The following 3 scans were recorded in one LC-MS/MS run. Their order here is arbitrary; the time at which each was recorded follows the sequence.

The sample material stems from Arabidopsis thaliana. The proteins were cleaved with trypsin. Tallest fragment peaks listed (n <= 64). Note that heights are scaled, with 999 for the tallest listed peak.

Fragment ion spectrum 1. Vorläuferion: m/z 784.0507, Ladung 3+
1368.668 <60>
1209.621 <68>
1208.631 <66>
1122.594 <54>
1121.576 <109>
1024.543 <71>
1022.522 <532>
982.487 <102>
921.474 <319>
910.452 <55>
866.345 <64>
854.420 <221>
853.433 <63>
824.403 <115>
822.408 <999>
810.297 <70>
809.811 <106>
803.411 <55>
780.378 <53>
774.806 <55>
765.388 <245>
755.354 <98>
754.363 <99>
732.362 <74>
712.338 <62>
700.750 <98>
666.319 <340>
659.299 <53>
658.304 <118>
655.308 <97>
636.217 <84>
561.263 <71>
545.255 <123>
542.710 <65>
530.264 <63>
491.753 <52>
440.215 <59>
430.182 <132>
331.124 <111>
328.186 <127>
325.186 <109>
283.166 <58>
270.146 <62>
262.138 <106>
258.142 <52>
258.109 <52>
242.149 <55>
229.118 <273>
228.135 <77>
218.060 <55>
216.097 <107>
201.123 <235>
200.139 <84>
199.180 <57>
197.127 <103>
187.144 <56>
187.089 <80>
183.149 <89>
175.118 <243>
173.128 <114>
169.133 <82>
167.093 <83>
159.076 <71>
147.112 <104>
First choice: N(deam)LVSQDPVQC(cam)SVTVGVSQFER (good)
What each peak is:
  822.408 y7
  1022.522 y9
  666.319 y5
  921.474 y8
  229.118 b2
  765.388 y6
  175.118 y1
  201.123 a2
  854.420 b8
  328.186 b3
  658.304 b6
  331.124 int. SQD
  325.186 int. PVQ
  216.097 int. SQ
  197.127 int. PV
  982.487 b9
  755.354 b7
  200.139 int. VQ-CO
  169.133 int. PV-CO
  228.135 int. VQ
  1208.631 y11
  1368.668 y12
  440.215 int. QDPV
  258.142 int. TVG
Elution time: 128.9 minutes

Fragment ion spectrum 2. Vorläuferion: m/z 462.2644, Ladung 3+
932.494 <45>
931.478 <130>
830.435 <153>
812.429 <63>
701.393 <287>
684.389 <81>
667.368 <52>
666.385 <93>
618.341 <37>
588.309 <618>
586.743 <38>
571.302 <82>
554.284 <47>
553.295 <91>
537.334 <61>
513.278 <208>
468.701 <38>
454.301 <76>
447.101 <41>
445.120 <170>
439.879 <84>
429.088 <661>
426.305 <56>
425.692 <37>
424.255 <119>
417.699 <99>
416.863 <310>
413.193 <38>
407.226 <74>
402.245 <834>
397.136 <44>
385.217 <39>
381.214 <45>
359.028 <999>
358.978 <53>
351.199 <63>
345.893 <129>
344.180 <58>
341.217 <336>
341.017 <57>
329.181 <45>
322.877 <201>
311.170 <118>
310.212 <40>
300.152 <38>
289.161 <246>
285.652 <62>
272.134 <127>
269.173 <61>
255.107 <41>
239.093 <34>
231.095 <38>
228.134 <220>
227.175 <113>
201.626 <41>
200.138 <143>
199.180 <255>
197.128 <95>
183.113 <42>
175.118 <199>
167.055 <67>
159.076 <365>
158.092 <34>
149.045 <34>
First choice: IINLTELE(cam)LNR (good)
What each peak is:
  402.245 y3
  588.309 y4
  341.217 b3
  701.393 y5
  199.180 a2
  289.161 y2
  228.134 int. IN
  175.118 y1
  830.435 y6
  200.138 int. IN-CO
  931.478 y7
  272.134 y2-NH3
  311.170 int. NLT-H2O
  227.175 b2
  666.385 b6-H2O
  684.389 b6
  454.301 b4
  351.199 y5++
  812.429 y6-H2O
  285.652 y4-H2O++
  537.334 b5-H2O
  344.180 int. LTE
  426.305 a4
  667.368 b6-NH3
  329.181 int. NLT
  201.626 y3++
  385.217 y3-NH3
  300.152 int. LE(cam)
  231.095 int. TE
  158.092 y1-NH3
Elution time: 104.5 minutes

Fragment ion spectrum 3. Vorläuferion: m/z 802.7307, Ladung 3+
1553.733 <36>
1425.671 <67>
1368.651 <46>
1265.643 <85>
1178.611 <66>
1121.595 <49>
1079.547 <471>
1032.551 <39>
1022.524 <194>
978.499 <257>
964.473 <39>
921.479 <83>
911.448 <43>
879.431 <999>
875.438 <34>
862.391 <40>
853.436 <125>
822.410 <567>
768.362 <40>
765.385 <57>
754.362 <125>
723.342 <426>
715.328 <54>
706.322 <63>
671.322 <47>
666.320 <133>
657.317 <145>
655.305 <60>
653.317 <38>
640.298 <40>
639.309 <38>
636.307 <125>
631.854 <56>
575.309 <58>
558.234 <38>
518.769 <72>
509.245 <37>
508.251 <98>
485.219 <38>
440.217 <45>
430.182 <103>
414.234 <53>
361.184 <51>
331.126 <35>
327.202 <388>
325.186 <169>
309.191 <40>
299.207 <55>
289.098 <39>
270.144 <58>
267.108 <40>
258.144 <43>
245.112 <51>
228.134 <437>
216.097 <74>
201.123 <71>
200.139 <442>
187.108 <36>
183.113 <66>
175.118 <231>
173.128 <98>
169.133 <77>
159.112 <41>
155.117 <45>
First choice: NLVSQDPVQC(cam)SVTVGVSQFE(cam)R (good)
What each peak is:
  879.431 y7
  822.410 y6
  1079.547 y9
  200.139 a2
  228.134 b2
  723.342 y5
  327.202 b3
  978.499 y8
  175.118 y1
  325.186 int. PVQ
  657.317 b6
  853.436 b8
  636.307 y4
  754.362 b7
  173.128 int. VT-CO
  508.251 y3
  1265.643 y11
  216.097 int. SQ
  201.123 int. VT
  1425.671 y12
  183.113 int. VT-H2O
  1178.611 y10
  706.322 y5-NH3
  299.207 a3
  414.234 b4
  361.184 y2
  440.217 y7++
  258.144 int. TVG
  159.112 int. VS-CO
  768.362 y13-H2O++
  640.298 b6-NH3
  309.191 b3-H2O
  289.098 int. QC(cam)
  964.473 b9-NH3
  639.309 b6-H2O
  485.219 int. PVQC(cam)
  187.108 int. VS
  1553.733 y13
  331.126 int. SQD
  875.438 y15++
Elution time: 112.8 minutes